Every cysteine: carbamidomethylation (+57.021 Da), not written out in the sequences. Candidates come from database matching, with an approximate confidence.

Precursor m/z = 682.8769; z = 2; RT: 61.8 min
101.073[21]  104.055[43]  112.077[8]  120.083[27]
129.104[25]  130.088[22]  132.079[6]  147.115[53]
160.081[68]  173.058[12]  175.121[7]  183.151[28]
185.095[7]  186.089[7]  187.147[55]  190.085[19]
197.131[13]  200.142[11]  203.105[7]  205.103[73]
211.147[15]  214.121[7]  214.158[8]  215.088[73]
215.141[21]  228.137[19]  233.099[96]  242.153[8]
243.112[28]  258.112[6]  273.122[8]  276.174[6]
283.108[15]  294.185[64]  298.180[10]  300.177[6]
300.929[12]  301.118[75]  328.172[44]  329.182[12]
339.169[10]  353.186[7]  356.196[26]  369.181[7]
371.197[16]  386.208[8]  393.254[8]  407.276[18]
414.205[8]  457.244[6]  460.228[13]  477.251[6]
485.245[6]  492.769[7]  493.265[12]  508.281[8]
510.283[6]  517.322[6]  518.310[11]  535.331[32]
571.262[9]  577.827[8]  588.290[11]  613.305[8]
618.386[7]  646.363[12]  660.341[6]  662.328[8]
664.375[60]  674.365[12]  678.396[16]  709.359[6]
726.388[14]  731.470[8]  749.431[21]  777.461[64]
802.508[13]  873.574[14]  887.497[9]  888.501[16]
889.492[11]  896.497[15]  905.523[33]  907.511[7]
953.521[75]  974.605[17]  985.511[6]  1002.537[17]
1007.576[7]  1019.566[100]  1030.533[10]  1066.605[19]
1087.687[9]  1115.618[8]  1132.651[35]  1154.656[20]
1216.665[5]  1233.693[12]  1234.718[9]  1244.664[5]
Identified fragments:
| m/z | ion |
|---|---|
| 101.073 | Imm-Q |
| 104.055 | Imm-M |
| 120.083 | Imm-F |
| 129.104 | y1-H2O |
| 130.088 | y1-NH3 |
| 147.115 | y1 |
| 187.147 | TI-CO internal |
| 197.131 | TI-H2O internal |
| 200.142 | IN-CO internal |
| 205.103 | a2 |
| 214.158 | QI-CO internal |
| 215.088 | b2-H2O |
| 215.141 | TI internal |
| 228.137 | IN internal |
| 233.099 | b2 |
| 242.153 | QI internal |
| 243.112 | NQ internal |
| 258.112 | EQ internal |
| 276.174 | y2-H2O |
| 294.185 | y2 |
| 328.172 | b3-H2O |
| 353.186 | QIE-H2O internal |
| 356.196 | INQ internal |
| 371.197 | QIE internal |
| 457.244 | TINQ internal |
| 460.228 | b4 |
| 485.245 | NQIE internal |
| 510.283 | y8++ |
| 517.322 | y4-H2O |
| 535.331 | y4 |
| 571.262 | b5-NH3 |
| 588.290 | b5 |
| 646.363 | y5-H2O |
| 664.375 | y5 |
| 674.365 | p-NH3++ |
| 777.461 | y6 |
| 888.501 | y7-NH3 |
| 905.523 | y7 |
| 1002.537 | y8-NH3 |
| 1019.566 | y8 |
| 1115.618 | y9-NH3 |
| 1132.651 | y9 |
| 1216.665 | y10-NH3 |
| 1233.693 | y10 |
Likeliest peptide: MTINQIEQLFK
Confidence: confident
Modified residues: none
Formula: C61H101N15O18S
Mass error: +16.3 ppm
Explained intensity: 61%
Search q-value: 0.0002
Observed mass: 1363.739 Da
Stretches of unproven order: Q8-L9

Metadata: Digest: trypsin. Setup: Q Exactive HF-X, HCD.